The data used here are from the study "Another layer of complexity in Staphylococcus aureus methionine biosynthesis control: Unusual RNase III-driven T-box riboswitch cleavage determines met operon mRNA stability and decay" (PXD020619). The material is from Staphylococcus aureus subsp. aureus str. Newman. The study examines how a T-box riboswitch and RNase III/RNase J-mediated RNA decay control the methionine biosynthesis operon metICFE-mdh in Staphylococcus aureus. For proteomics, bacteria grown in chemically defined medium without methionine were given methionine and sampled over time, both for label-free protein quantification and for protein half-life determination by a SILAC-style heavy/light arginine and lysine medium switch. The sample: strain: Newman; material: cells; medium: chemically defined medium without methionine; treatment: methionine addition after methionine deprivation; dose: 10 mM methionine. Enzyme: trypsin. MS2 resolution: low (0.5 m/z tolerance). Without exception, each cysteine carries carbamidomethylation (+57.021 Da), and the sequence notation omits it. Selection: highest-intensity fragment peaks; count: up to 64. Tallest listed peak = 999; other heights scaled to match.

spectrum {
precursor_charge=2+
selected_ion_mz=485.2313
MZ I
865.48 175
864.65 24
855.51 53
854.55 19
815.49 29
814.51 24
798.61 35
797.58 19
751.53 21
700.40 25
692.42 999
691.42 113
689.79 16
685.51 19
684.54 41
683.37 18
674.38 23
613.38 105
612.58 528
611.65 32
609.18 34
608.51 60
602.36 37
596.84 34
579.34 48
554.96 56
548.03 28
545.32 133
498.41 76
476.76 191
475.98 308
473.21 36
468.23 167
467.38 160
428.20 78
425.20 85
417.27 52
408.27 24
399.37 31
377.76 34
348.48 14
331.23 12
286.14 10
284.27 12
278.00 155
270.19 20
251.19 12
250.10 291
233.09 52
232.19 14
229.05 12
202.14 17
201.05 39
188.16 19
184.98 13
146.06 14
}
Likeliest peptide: NYFQFDK(+8.01)
Probability correct: 99%
Modifications: a heavy SILAC label on K7
Elemental formula: C40[13C]6H60N8[15N]2O13
Calculated monoisotopic mass: 968.4483 Da
Explained intensity: 48%
Bond coverage: 6 of 6
Species: Staphylococcus aureus
Observed mass: 968.448 Da
Fragment matches: y2+ = 270.19; y3+ = 417.27; y4+ = 545.32; y5+ = 692.42; y6+ = 855.51; y6++ = 428.20; b2+ = 278.00; b3+ = 425.20; b5+ = 700.40; b6+ = 815.49; y5-H2O+ = 674.38; b3-NH3+ = 408.27; a2+ = 250.10; p-H2O++ = 475.98